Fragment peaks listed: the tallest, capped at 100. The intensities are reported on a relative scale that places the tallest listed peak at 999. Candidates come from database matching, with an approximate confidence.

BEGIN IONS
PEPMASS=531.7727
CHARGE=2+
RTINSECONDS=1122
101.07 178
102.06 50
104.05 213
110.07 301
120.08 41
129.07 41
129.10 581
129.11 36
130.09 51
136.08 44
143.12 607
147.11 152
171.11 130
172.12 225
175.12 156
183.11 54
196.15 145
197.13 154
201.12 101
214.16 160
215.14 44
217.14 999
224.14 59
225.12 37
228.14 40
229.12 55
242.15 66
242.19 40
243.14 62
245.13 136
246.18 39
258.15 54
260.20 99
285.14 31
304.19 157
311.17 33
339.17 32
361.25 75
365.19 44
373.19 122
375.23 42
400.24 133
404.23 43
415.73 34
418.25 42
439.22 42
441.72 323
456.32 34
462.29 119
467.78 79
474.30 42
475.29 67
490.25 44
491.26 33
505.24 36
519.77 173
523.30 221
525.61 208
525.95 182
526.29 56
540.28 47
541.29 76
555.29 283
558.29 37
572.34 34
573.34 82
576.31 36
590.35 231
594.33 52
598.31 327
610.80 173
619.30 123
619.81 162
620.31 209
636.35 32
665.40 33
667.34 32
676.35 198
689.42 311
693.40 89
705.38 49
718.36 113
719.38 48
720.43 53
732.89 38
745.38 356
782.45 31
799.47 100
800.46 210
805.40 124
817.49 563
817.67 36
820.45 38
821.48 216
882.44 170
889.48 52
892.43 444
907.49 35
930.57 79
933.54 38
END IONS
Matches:
1) GISSVEDDLK (99%)
Modifications: none
Monoisotopic mass: 1061.5241 Da
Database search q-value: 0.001
Source protein: Hydroxylamine reductase (hcp, A0A8S0W699)
Protein positions: 535-544
Organism: Acididesulfobacillus acetoxydans
Observed mass: 1061.531 Da
Residues whose order the peaks leave open: G1-I2
Peak identities: 147.11 [y1] | 260.20 [y2] | 375.23 [y3] | 490.25 [y4] | 619.30 [y5] | 718.36 [y6] | 805.40 [y7] | 892.43 [y8] | 171.11 [b2] | 258.15 [b3] | 129.10 [y1-H2O] | 130.09 [y1-NH3] | 143.12 [a2] | 102.06 [immonium E]

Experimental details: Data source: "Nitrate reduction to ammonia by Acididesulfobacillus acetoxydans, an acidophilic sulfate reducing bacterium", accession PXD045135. The sample under study is from Acididesulfobacillus acetoxydans. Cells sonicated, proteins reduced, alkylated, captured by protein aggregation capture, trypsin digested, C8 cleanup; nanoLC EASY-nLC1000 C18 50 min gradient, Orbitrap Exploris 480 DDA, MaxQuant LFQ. Sample details: strain: DSM 29876; material: cells; medium: anoxic basal medium with glycerol and yeast extract; time: mid-exponential phase; treatment: nitrate as electron acceptor (20 mM nitrate). The peptides result from digestion with trypsin. How were the spectra acquired? On Orbitrap Exploris 480, using HCD.